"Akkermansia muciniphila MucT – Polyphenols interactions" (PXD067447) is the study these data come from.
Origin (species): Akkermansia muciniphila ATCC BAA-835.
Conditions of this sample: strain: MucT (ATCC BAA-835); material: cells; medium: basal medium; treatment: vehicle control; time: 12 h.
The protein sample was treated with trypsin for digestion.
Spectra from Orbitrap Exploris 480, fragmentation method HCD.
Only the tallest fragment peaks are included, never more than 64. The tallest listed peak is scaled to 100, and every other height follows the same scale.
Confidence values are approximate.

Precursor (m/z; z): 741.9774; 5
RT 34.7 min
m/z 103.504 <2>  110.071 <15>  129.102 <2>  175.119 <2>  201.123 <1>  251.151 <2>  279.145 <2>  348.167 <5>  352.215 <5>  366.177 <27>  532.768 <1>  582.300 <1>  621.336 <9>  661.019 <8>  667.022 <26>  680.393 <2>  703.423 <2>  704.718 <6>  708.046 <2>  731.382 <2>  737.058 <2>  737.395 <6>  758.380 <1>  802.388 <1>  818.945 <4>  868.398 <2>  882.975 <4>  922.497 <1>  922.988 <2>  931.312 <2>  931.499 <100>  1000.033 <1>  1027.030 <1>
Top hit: KYKVSLFDALHPLSDHPEWYVDGLHPTEQGAR (prob. 60%)
Neutral mass: 3704.851 Da
Peak assignments: {"110.071": "imm H", "175.119": "y1", "758.380": "y7"}